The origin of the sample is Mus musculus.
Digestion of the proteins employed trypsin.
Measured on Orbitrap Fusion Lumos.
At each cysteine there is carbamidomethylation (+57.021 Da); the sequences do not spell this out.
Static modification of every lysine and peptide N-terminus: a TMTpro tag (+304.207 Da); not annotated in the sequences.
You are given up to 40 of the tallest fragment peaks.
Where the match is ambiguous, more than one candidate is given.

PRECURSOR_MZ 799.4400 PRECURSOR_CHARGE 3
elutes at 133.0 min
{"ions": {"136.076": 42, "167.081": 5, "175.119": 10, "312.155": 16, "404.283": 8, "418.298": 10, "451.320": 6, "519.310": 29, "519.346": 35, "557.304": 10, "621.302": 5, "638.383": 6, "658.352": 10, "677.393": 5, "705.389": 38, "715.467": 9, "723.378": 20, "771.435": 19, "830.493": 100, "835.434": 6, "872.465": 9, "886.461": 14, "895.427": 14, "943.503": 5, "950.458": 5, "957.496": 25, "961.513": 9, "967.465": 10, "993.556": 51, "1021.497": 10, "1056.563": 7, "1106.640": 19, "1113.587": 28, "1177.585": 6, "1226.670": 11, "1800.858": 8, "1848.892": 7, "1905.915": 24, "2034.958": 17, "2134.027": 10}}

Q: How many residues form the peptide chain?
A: The peptide is 19 residues long.

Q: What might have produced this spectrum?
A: LTPVDYLLGVADLTGELM[Oxidation]R - 99%

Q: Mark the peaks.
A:
- y1, 175.12
- y5, 621.30
- y7, 835.43
- y8, 950.46
- y9, 1021.50
- y11, 1177.59
- b1, 418.30
- b2, 519.35
- b4, 715.47
- b5, 830.49
- b6, 993.56
- b7, 1106.64
- y5-64, 557.30
- y6-64, 658.35
- y7-64, 771.44
- y8-64, 886.46
- y9-64, 957.50
- y10-64, 1056.56
- y11-64, 1113.59
- y12-64, 1226.67
- int PVD, 312.16
- imm(Y), 136.08